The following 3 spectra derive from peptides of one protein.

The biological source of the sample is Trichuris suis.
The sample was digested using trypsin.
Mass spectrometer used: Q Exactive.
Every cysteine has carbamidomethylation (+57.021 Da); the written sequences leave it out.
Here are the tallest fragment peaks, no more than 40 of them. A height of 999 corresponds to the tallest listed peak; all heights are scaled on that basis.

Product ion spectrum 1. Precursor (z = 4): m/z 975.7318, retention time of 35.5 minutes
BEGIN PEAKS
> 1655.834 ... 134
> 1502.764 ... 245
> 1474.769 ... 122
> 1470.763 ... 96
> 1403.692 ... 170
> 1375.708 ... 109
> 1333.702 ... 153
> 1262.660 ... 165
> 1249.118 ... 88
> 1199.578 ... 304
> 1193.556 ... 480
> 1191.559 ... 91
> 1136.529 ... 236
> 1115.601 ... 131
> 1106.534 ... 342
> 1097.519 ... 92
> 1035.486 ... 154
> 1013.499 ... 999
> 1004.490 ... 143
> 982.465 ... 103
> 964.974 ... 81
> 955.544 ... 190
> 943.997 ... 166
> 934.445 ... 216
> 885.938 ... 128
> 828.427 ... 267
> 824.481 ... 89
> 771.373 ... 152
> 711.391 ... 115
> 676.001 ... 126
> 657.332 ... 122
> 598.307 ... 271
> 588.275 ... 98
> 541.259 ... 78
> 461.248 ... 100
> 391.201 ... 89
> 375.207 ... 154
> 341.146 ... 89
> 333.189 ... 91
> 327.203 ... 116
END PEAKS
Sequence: RSGEQVNYTTGPIVWGEPGTN[+0.9840]GQHAFYQLIHQGTR
Posterior probability: 98%
Peak identities: y3 at 333.189; y4 at 461.248; y5 at 598.307; y6 at 711.391; y7 at 824.481; y9 at 1115.601; y10 at 1262.660; y11 at 1333.702; y12 at 1470.763; y14 at 1655.834; y14^2 at 828.427; y15^2 at 885.938; y17^2 at 964.974; y18^2 at 1013.499; y18^3 at 676.001; y20^2 at 1106.534; y21^2 at 1199.578; y22^2 at 1249.118; b6 at 657.332; b7 at 771.373; b8 at 934.445; b9 at 1035.486; b10 at 1136.529; b11 at 1193.556; b13 at 1403.692; b14 at 1502.764; y18-18^2 at 1004.490; y20-18^2 at 1097.519; b11-18^2 at 588.275; a13 at 1375.708; a14 at 1474.769; int(GEPG) at 341.146

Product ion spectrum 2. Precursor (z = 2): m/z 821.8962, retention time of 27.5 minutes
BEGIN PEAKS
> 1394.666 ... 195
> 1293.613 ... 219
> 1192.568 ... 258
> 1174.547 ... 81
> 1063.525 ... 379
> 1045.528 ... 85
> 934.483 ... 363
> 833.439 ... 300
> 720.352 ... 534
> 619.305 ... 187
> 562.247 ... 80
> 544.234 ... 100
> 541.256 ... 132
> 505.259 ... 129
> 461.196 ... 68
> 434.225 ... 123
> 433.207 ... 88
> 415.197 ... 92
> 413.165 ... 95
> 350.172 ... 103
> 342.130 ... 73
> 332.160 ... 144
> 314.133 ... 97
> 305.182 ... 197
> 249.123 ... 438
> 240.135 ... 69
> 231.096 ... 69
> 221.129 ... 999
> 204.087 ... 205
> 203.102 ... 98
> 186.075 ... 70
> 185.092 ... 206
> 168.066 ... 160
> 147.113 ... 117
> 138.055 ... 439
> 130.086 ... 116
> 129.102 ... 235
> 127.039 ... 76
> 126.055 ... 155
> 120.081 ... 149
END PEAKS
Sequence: TFTTQ[+0.9840]ETITNAESAK
Posterior probability: 99%
Peak identities: y1 at 147.113; y3 at 305.182; y4 at 434.225; y5 at 505.259; y6 at 619.305; y7 at 720.352; y8 at 833.439; y9 at 934.483; y10 at 1063.525; y11 at 1192.568; y12 at 1293.613; y13 at 1394.666; b2 at 249.123; b3 at 350.172; y1-18 at 129.102; y1-17 at 130.086; b3-18 at 332.160; b4-18 at 433.207; b5-18 at 562.247; a2 at 221.129; int(TT-18) at 185.092; int(TT) at 203.102; int(TQ[+0.9840]) at 231.096; imm. F at 120.081

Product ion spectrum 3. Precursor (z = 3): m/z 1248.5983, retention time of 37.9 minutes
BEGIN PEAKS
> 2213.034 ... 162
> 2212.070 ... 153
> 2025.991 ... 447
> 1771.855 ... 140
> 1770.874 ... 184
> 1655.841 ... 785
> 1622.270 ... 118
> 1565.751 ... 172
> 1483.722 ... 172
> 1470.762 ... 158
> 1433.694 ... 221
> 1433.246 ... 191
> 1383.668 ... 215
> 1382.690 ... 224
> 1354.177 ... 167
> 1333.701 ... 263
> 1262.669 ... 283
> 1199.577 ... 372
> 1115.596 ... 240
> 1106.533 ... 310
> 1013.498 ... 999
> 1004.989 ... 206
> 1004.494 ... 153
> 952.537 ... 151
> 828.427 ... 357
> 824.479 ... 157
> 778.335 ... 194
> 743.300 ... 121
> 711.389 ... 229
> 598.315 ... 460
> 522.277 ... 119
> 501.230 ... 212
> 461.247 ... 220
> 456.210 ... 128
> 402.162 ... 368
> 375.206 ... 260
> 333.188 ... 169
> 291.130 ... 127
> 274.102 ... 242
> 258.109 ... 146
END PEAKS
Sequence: SGEQVNYTTGPIVWGEPGTN[+0.9840]GQHAFYQLIHQGTR
Posterior probability: 99%
Peak identities: y3 at 333.188; y4 at 461.247; y5 at 598.315; y6 at 711.389; y7 at 824.479; y8 at 952.537; y9 at 1115.596; y10 at 1262.669; y11 at 1333.701; y12 at 1470.762; y14 at 1655.841; y14^2 at 828.427; y15 at 1770.874; y18 at 2025.991; y18^2 at 1013.498; y20 at 2212.070; y20^2 at 1106.533; y21^2 at 1199.577; y24^2 at 1354.177; y25^2 at 1382.690; y27^2 at 1483.722; y29^2 at 1622.270; b3 at 274.102; b4 at 402.162; b5 at 501.230; b7 at 778.335; y18-18^2 at 1004.494; y18-17^2 at 1004.989; int(EQ) at 258.109

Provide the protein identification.
Glucose-6-phosphate isomerase (M513_06373, A0A085M671).

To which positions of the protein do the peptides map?
TFTTQETITNAESAK (362-376), RSGEQVNYTTGPIVWGEPGTNGQHAFYQLIHQGTR (516-550), SGEQVNYTTGPIVWGEPGTNGQHAFYQLIHQGTR (517-550).

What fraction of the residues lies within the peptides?
Coverage = 50/1108 residues = 5%.